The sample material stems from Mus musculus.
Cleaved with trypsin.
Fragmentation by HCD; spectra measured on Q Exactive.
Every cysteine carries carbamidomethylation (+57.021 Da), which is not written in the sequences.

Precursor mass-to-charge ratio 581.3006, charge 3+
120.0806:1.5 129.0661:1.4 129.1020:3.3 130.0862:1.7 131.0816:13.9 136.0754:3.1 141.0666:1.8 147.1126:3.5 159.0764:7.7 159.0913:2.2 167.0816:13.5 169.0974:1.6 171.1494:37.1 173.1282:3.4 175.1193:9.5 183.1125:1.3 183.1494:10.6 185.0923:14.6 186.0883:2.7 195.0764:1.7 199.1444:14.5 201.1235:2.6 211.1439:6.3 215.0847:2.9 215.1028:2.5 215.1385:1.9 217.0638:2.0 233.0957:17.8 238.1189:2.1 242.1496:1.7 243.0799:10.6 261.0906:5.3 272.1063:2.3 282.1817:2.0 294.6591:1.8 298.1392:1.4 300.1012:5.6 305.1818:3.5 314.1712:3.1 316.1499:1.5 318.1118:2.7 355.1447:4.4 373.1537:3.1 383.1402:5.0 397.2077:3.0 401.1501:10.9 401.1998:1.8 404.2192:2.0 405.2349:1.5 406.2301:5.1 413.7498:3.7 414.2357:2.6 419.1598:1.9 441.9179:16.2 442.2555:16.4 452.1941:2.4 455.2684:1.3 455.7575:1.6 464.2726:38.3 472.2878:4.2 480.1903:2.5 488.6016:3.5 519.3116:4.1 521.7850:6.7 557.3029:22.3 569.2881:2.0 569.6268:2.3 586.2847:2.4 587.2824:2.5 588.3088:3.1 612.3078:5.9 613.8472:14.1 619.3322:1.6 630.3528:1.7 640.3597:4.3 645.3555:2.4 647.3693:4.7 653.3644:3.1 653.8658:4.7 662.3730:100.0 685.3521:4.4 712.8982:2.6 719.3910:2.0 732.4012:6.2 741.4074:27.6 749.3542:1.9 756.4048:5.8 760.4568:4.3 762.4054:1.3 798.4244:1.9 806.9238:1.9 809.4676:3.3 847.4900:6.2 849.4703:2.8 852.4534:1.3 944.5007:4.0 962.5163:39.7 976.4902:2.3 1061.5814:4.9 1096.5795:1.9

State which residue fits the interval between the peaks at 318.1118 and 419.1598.
gap=101.0480; residue=threonine (T); residue mass=101.0477

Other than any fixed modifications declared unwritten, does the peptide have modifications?
No, none to report.

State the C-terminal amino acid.
That is arginine (R).

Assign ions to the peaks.
y1 175.1193; y4 472.2878; y7(2+) 413.7498; y8(2+) 464.2726; y9(2+) 521.7850; y10(2+) 557.3029; y11(2+) 613.8472; y12(2+) 662.3730; y13(2+) 712.8982; y14(2+) 741.4074; y15(2+) 806.9238; b2 261.0906; b3 318.1118; b4 419.1598; y7-NH3 809.4676; y7-NH3(2+) 405.2349; y8-NH3(2+) 455.7575; y10-NH3 1096.5795; y12-H2O(2+) 653.3644; y12-NH3(2+) 653.8658; y14-H2O(2+) 732.4012; b2-H2O 243.0799; b3-H2O 300.1012; b4-H2O 401.1501; a2 233.0957; GT-CO internal 131.0816; GT-H2O internal 141.0666; GT internal 159.0764; VT-CO internal 173.1282; VT-H2O internal 183.1125; PL-CO internal 183.1494; VT internal 201.1235; PL internal 211.1439; PLA internal 282.1817; PLAD internal 397.2077

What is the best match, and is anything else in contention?
EMGTPLADTPTRPVTR - very high, 99%

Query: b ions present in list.
b2, b3 and b4.

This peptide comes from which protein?
Dihydropyrimidinase-related protein 5 (Dpysl5, Q9EQF6), residues 506 to 521.